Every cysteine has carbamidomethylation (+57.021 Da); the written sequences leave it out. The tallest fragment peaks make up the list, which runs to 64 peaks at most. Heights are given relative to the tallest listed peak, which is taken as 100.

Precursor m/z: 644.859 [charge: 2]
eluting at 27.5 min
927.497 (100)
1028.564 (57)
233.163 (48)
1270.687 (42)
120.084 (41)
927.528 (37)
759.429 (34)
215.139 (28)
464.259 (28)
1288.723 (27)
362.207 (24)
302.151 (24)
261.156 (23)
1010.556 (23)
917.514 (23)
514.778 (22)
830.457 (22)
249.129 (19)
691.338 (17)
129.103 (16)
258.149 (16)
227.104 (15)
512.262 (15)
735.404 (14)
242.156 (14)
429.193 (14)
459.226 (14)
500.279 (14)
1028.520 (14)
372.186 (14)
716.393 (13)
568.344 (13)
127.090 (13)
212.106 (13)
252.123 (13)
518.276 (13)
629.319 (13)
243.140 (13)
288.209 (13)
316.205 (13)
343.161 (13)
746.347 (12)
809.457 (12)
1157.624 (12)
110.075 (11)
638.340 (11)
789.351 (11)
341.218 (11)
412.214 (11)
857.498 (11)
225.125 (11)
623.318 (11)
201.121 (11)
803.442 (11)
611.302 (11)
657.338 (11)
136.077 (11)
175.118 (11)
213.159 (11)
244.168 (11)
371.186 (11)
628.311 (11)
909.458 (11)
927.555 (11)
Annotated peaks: 518.276 [y4], 759.429 [y6], 830.457 [y7], 927.528 [y8], 464.259 [y8++], 1028.564 [y9], 514.778 [y9++], 261.156 [b2], 362.207 [b3], 129.103 [y1-H2O], 258.149 [y2-H2O], 500.279 [y4-H2O], 629.319 [y5-NH3], 1010.556 [y9-H2O], 1157.624 [y10-H2O], 233.163 [a2], 120.084 [Imm-F]
Sequence: IFTPALQELEK
Estimated probability: 95%
Modified residues: none
Molecular formula: C60H97N13O18
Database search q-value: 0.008
Precursor neutral mass: 1287.703 Da

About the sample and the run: Organism of origin: Taenia hydatigena. Cyst parts ground in liquid nitrogen with protease inhibitors, centrifuged, filtered; SDS-PAGE, gel bands in-gel digested; nanoLC-MS/MS on LTQ Orbitrap Velos, DDA top 8, HCD; Mascot search against Taenia solium database, iBAQ label-free quantification. The protein sample was treated with trypsin for digestion.